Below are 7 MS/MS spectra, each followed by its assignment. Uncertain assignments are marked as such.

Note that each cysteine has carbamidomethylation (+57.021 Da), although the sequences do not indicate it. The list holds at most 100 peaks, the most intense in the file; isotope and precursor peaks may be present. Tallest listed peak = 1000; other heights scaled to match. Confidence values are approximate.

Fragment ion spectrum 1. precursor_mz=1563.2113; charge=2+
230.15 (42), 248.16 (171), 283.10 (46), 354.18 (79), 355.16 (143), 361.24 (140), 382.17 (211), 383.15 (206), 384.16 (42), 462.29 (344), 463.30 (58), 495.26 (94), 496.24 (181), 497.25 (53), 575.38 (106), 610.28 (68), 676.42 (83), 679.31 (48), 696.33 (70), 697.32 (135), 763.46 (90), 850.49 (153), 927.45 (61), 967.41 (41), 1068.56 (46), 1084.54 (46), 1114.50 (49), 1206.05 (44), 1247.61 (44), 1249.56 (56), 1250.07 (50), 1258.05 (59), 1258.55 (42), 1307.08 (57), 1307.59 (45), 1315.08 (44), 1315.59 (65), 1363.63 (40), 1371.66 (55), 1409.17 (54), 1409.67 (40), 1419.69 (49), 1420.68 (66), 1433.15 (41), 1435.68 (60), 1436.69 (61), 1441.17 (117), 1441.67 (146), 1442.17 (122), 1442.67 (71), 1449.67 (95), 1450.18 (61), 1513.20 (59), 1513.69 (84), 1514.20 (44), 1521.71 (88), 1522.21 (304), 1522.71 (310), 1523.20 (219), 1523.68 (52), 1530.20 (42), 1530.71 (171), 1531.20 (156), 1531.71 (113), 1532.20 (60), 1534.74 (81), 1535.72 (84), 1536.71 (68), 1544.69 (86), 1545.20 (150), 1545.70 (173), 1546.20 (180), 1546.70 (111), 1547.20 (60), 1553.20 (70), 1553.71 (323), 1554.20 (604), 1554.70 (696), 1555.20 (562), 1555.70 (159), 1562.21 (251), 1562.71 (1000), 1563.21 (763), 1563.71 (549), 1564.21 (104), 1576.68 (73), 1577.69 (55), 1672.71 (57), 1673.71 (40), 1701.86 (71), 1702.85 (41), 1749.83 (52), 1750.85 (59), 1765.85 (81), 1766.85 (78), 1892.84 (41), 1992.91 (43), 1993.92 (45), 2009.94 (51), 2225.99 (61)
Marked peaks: none made
Interpretation: no confident match
Observed mass: 3124.408 Da

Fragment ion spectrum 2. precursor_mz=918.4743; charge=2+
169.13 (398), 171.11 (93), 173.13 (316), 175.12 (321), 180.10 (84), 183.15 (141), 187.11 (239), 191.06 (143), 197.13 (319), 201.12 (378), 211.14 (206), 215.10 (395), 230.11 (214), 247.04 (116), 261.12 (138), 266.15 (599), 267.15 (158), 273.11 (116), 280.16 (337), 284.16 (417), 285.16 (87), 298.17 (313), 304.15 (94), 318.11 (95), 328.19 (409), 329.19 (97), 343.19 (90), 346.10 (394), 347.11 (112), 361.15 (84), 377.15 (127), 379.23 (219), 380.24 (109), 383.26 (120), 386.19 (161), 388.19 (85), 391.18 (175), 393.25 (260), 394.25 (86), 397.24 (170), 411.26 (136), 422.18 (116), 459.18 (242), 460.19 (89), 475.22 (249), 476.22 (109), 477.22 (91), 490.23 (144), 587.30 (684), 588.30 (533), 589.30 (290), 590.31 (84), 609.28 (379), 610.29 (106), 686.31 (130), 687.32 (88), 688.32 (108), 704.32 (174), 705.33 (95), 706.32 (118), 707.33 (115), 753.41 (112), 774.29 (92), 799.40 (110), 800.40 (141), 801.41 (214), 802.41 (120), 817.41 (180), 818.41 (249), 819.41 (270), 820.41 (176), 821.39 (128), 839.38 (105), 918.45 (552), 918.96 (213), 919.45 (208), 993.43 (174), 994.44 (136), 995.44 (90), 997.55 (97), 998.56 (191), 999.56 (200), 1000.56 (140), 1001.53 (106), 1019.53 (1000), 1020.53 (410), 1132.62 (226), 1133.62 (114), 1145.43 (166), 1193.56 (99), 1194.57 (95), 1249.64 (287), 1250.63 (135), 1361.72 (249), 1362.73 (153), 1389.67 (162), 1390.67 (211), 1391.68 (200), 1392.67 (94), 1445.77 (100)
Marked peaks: none made
Interpretation: not identified
Observed mass: 1834.934 Da

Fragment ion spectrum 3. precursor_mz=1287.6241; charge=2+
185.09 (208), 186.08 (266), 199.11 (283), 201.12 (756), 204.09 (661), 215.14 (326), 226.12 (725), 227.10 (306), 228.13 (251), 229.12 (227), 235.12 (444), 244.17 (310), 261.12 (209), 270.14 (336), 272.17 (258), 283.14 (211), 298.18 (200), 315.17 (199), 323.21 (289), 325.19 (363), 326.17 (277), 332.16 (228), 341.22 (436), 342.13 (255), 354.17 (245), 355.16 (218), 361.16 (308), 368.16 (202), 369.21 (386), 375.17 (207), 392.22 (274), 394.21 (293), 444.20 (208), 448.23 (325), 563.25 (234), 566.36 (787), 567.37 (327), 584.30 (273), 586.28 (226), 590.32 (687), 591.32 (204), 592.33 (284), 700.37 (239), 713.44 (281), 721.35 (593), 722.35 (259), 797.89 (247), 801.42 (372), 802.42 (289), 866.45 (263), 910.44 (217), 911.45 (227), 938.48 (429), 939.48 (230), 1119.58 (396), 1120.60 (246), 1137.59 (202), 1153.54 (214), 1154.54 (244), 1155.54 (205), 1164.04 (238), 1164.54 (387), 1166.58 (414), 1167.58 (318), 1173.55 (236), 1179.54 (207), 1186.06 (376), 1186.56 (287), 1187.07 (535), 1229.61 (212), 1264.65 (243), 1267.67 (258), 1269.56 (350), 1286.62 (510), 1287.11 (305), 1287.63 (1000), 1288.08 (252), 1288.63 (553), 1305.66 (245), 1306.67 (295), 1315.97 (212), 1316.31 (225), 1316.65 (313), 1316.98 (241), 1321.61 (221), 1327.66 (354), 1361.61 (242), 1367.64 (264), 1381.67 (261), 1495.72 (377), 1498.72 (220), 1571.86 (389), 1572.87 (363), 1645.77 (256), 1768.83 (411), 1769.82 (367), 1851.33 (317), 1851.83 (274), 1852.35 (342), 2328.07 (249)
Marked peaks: none made
Interpretation: none found
Observed mass: 2573.234 Da

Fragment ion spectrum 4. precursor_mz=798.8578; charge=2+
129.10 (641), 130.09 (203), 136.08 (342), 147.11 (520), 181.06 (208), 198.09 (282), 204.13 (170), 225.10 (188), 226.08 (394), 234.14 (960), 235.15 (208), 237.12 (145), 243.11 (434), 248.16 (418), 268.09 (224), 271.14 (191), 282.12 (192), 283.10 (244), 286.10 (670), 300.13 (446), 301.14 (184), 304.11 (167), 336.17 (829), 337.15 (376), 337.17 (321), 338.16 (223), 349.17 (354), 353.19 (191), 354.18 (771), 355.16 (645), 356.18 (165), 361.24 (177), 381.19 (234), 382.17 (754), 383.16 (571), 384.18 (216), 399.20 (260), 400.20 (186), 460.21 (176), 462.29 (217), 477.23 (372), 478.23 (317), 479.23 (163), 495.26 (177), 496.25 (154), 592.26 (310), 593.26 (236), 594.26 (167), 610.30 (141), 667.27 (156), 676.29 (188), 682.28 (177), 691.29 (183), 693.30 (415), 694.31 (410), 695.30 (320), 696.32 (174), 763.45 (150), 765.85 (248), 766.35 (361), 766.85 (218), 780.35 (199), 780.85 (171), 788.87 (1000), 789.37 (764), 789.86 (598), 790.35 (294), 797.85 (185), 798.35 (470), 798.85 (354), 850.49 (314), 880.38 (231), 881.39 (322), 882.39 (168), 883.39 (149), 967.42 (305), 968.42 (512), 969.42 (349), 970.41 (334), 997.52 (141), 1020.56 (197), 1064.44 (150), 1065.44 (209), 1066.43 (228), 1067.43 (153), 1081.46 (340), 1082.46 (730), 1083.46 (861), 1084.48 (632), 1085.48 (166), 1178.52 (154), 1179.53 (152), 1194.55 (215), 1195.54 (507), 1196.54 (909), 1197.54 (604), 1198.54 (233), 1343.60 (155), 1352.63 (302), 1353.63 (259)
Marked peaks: none made
Interpretation: no reliable match
Observed mass: 1595.701 Da

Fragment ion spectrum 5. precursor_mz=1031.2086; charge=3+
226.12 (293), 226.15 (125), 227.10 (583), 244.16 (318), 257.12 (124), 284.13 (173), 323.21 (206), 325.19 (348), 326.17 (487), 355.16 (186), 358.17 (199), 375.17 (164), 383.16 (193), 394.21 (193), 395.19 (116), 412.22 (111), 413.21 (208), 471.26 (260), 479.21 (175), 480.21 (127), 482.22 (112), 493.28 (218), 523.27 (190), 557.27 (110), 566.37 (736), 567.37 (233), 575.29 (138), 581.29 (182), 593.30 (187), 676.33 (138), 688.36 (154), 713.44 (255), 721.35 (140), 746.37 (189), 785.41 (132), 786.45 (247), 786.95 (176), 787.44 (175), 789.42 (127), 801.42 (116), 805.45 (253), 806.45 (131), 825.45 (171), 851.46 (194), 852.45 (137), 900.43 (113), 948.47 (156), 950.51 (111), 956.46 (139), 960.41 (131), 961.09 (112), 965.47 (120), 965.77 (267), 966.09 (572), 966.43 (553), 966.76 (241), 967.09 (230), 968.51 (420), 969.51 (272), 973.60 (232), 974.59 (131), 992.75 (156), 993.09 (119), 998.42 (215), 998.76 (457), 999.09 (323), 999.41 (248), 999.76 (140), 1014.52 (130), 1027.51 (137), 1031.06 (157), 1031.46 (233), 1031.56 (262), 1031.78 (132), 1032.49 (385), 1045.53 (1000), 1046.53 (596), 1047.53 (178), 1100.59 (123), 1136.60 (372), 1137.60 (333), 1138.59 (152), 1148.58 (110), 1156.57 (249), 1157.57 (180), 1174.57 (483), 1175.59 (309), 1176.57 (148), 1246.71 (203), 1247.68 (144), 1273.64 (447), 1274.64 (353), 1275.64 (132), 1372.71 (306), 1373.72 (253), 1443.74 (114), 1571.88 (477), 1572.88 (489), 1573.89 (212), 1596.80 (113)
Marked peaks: none made
Interpretation: none found
Observed mass: 3090.604 Da

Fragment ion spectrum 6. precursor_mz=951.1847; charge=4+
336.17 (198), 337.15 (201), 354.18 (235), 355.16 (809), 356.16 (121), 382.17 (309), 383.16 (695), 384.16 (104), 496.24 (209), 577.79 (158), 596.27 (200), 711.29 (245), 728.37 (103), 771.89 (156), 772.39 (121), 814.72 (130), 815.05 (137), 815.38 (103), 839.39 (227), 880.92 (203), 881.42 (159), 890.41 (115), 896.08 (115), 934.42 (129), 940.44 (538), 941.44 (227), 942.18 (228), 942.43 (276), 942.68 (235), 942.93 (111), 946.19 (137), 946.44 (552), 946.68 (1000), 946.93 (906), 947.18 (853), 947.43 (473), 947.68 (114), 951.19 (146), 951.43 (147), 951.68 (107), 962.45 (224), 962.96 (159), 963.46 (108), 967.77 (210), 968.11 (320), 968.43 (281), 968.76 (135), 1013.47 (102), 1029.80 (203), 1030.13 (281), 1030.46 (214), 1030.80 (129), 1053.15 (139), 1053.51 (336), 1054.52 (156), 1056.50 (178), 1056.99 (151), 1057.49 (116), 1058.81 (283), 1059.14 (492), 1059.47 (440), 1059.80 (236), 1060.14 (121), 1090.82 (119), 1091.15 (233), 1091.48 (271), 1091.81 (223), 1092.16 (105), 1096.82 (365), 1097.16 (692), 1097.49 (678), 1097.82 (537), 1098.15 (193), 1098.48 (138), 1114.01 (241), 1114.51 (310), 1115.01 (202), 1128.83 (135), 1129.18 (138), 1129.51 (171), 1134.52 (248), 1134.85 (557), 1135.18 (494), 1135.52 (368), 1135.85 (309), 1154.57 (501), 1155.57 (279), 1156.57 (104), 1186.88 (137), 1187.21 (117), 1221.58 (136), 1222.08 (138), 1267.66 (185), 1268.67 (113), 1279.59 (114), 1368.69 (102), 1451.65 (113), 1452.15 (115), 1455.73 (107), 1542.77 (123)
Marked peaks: none made
Interpretation: not identified
Observed mass: 3800.710 Da

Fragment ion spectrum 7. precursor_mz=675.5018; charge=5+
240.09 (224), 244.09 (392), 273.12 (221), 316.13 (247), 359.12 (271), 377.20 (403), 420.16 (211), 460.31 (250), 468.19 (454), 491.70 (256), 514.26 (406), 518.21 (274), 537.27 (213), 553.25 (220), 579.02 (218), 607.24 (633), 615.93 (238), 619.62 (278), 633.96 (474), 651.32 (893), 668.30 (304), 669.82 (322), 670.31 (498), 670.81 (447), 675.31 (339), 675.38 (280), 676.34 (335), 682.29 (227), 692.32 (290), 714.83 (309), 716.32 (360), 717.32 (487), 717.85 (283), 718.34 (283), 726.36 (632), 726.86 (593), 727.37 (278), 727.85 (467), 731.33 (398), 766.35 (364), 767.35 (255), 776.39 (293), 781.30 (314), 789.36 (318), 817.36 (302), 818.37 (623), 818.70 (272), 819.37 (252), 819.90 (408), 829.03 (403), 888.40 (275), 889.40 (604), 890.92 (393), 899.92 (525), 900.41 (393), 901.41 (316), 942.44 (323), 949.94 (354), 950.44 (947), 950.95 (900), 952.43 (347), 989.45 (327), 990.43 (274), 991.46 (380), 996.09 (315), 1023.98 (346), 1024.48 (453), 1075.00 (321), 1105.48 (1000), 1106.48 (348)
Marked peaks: none made
Interpretation: unidentified
Observed mass: 3372.473 Da

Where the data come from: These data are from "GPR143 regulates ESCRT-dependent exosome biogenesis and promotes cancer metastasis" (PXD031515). The sample was taken from Homo sapiens. Measurements were performed with Q Exactive as the instrument. The fragment scans are low resolution (about ±0.5 m/z).